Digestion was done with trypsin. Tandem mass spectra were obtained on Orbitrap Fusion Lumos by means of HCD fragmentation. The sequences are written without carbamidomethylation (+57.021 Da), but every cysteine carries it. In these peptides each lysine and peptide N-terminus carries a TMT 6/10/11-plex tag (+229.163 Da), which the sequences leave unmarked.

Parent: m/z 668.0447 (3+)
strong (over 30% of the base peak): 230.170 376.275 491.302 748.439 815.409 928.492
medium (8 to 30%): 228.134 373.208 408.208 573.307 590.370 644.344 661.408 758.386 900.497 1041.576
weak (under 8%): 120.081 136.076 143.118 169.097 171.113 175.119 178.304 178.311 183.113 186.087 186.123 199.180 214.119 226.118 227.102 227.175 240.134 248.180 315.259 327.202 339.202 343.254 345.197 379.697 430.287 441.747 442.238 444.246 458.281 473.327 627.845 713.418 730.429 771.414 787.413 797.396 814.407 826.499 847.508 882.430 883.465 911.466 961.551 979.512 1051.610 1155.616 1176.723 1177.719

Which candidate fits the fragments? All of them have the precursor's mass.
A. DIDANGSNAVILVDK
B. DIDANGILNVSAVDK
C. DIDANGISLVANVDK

Answer: B

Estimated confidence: secure
Peak labels:
815.409 b6
376.275 y1
928.492 b7
748.439 y5
491.302 y2
230.170 cleaved tag
590.370 y3
573.307 b3
661.408 y4
644.344 b4
758.386 b5
900.497 a7
228.134 int. LN
1041.576 b8
961.551 y7
458.281 b2
847.508 y6
345.197 b1
797.396 b6-H2O
186.123 int. NV-CO
214.119 int. NV
911.466 b7-NH3
1155.616 b9
227.175 int. IL
171.113 int. GI
430.287 a2
199.180 int. IL-CO
787.413 a6
143.118 int. GI-CO
186.087 int. AN
730.429 y5-H2O
327.202 int. LNV